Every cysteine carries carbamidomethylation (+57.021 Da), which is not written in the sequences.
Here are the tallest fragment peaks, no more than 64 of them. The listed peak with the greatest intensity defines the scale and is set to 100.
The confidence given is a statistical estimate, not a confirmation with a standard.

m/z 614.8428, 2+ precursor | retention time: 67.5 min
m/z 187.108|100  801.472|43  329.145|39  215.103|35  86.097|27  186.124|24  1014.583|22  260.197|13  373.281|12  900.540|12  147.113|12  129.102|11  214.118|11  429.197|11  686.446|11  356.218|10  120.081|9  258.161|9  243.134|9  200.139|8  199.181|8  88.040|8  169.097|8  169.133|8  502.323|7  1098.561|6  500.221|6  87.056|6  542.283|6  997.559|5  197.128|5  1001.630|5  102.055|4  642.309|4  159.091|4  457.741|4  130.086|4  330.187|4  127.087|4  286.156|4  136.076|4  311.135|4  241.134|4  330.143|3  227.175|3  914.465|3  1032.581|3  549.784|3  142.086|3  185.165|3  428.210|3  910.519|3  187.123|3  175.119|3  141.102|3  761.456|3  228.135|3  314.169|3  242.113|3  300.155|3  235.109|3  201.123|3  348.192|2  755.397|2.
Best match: DVNVDALEILK - 0.99
Modifications: none | Monoisotopic mass: 1227.6711 Da | Mass error: -0.0 ppm | Intensity explained: 75% | Bond coverage: 8 of 10 | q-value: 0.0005 | Protein: Trifunctional enzyme subunit alpha, mitochondrial (PSYICH_LOCUS4018, A0A9P0CMP8) | Taxon: Psylliodes chrysocephalus | Order not fixed by the main ion series: D1-V2, A6-L7
Interpreted peaks: 86.097: imm. L/I, 87.056: imm. N, 88.040: a_1+, 102.055: imm. E, 129.102: y_1-H2O+, 130.086: y_1-NH3+, 147.113: y_1+, 186.124: int VN-CO, 187.108: a_2+, 199.181: int IL-CO, 214.118: int VN, 215.103: b_2+, 227.175: int IL, 243.134: int LE, 260.197: y_2+, 300.155: int DAL, 311.135: b_3-H2O+, 314.169: int ALE, 329.145: b_3+, 356.218: int LEI, 373.281: y_3+, 428.210: b_4+, 429.197: int DALE, 502.323: y_4+, 686.446: y_6+, 801.472: y_7+, 900.540: y_8+, 997.559: y_9-NH3+, 1014.583: y_9+

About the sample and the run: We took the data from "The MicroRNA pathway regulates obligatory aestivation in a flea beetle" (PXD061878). Material from Psylliodes chrysocephalus was analysed. Conditions of this sample: material: whole body, adult females (pool of 4). Proteolysis: trypsin. Spectra from Q Exactive, fragmentation method HCD.